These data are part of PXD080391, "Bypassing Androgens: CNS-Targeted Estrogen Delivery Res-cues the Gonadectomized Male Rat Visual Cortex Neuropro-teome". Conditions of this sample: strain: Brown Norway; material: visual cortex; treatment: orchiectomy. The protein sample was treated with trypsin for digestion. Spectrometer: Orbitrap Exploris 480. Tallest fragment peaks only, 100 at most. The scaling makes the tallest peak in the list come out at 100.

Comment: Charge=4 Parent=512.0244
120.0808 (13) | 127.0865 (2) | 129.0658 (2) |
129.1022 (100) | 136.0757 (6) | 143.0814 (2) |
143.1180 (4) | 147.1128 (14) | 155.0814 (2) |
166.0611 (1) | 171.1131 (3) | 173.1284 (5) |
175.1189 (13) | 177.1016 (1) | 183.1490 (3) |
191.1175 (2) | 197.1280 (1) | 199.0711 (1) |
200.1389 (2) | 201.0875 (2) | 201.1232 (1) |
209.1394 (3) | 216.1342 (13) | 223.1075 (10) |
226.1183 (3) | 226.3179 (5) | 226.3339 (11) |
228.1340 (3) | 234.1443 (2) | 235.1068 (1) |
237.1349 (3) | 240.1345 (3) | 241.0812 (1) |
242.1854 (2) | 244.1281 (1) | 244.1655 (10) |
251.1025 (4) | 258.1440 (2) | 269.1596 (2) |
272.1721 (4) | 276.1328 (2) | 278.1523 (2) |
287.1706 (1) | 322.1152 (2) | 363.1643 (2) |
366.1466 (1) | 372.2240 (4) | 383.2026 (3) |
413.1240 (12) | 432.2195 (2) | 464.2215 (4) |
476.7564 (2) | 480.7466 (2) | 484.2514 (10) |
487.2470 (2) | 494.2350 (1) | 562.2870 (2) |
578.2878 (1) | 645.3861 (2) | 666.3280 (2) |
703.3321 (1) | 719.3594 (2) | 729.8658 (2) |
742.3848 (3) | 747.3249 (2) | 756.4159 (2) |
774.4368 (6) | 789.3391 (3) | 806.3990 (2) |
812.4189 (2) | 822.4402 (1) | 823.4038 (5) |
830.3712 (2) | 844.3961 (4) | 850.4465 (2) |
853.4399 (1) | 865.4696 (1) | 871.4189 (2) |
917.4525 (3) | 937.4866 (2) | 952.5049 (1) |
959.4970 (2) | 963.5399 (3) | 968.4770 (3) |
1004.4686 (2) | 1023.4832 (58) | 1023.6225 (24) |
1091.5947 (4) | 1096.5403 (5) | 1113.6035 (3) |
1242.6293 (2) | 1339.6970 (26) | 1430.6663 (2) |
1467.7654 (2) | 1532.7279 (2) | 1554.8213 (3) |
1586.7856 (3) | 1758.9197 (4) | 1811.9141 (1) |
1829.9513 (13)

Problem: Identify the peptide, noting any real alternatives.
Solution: SKAGFSKPEASRPSKN[+0.9840]GAPK
Confidence: 0.98
Close rivals: -

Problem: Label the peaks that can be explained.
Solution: 120.08 immonium F, 129.10 y1-H2O, 147.11 y1, 216.13 b2, 226.12 GAP internal, 244.13 y5++, 244.17 y2, 269.16 b3-H2O, 276.13 AGF internal, 287.17 b3, 363.16 AGFS internal, 372.22 y4, 487.25 y5, 578.29 b6, 1113.60 y11, 1242.63 y12, 1339.70 y13, 1554.82 y15, 1758.92 y17, 1811.91 y18-H2O, 1829.95 y18

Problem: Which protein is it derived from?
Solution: NADH:ubiquinone oxidoreductase subunit V3 (Ndufv3, G3V644), residues 171 to 190.

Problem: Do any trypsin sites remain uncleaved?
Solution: Yes, 2; the enzyme did not cut after K2 and K15.

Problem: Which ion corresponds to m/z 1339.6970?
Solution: It is y13 at m/z 1339.6970: the last 13 residues (PEASRPSKNGAPK), charge 1+.